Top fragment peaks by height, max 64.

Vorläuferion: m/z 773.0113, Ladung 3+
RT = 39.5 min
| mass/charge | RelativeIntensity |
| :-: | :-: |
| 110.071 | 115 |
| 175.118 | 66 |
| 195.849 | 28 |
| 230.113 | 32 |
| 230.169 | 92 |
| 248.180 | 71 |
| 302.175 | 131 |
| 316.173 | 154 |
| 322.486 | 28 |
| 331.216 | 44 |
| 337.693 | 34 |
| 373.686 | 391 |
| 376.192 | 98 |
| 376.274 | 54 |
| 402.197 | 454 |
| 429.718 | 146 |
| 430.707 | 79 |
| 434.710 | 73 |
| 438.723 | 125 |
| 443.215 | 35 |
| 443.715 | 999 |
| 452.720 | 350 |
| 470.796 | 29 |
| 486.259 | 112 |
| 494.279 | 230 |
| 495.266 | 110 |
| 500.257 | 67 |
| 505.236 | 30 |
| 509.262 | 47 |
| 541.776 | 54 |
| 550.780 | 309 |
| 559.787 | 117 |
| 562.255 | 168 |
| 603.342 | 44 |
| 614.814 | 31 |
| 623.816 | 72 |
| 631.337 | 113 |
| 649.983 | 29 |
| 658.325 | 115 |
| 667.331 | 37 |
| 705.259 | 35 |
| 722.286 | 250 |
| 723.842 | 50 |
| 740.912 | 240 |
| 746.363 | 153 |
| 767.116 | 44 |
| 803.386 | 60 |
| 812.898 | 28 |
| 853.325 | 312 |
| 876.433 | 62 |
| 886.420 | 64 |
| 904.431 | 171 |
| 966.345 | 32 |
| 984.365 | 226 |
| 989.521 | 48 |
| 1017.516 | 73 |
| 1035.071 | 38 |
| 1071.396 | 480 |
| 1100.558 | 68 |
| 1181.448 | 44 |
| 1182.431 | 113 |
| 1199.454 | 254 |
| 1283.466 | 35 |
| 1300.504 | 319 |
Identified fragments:
- 110.071: H immonium
- 175.118: y1
- 230.113: internal TQ
- 230.169: tag ion
- 316.173: b3^2+
- 331.216: b1
- 373.686: b4^2+
- 376.192: y3
- 402.197: b5^2+
- 443.715: b6-H2O^2+
- 452.720: b6^2+
- 494.279: b2
- 500.257: b7-H2O^2+
- 505.236: y4
- 509.262: b7^2+
- 550.780: b8-H2O^2+
- 559.787: b8^2+
- 562.255: y5
- 603.342: a3
- 614.814: b9-H2O^2+
- 623.816: b9^2+
- 631.337: b3
- 658.325: b10-H2O^2+
- 667.331: b10^2+
- 705.259: y6-NH3
- 722.286: y6
- 723.842: b11-H2O^2+
- 746.363: b4
- 803.386: b5
- 853.325: y7
- 876.433: a6
- 886.420: b6-H2O
- 904.431: b6
- 984.365: y8
- 989.521: a7
- 1017.516: b7
- 1071.396: y9
- 1100.558: b8-H2O
- 1181.448: y10-H2O
- 1182.431: y10-NH3
- 1199.454: y10
- 1283.466: y11-NH3
- 1300.504: y11
Peptide call: (tmt)-TYHDGTITQSMMC(cam)GESNR
Chance of being right: 99%
Other possibilities: none close
Intensity explained: 82%
Backbone bonds with an ion: 16 of 17
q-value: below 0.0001
Precursor neutral mass: 2316.012 Da
Order not shown by the fragments: S16-N17

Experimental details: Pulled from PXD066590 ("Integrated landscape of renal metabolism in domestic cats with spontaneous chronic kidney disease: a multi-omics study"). This one is from Felis catus. Protease: trypsin. Run on Orbitrap Fusion Lumos.